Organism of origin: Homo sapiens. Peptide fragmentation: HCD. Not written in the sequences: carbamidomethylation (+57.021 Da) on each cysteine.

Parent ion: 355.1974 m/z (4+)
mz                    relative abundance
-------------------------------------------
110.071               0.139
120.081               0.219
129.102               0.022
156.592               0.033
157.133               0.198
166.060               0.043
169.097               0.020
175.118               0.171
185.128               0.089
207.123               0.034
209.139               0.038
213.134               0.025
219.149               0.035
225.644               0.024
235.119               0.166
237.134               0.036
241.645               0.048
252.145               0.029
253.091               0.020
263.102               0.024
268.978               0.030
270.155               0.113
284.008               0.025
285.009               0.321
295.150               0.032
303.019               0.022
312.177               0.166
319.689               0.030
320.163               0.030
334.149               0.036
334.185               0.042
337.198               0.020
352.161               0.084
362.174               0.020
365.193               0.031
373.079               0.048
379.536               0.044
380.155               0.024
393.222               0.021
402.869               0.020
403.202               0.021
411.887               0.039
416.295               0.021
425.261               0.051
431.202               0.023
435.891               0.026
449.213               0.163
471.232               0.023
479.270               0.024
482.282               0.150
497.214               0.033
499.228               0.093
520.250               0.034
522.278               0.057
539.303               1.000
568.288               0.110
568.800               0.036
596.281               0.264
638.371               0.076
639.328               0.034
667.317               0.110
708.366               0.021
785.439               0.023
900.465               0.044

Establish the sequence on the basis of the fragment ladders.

The precursor at m/z 355.1974 with charge 4+ has a neutral mass of 1416.760 Da.

We read the y series from the C-terminus, starting from water plus a proton (19.018):
y1 175.118: +156.100 = R
y2 312.177: +137.059 = H
y3 425.261: +113.084 = L/I
y4 482.282: +57.021 = G
y5 539.303: +57.021 = G
y6 638.371: +99.068 = V
y7 785.439: +147.068 = F
y8 900.465: +115.026 = D
Difference between MH+ and the last y ion: 517.30 = residues left unassigned

Sequence with mass gaps: {517.30}DFVGGLHR. Any L could be I.

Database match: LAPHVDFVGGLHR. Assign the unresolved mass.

Gap 517.30 -> LAPHV (517.301)
Peptide mass: 1416.763 Da (calculated).

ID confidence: 99%
Explained peaks: y5 (539.303); int(PHVDF) (596.281); immonium F (120.081); a2 (157.133); y1 (175.118); int(PH) (235.119); y2 (312.177); int(PHVD) (449.213); y4 (482.282); immonium H (110.071); y5++ (270.155); int(HVDF) (499.228); b2 (185.128); int(HVD) (352.161); y6 (638.371); y5-NH3 (522.278); y3 (425.261); y4++ (241.645); y10+++ (379.536); y8 (900.465); int(PHV) (334.185); y11+++ (411.887); int(HV-CO) (209.139); y10++ (568.800); int(HV) (237.134); int(PH-CO) (207.123); y2++ (156.592); y2-NH3 (295.150); int(GGLH) (365.193); y6++ (319.689); y3++ (213.134); int(DF) (263.102); y7 (785.439); y7++ (393.222); int(AP) (169.097)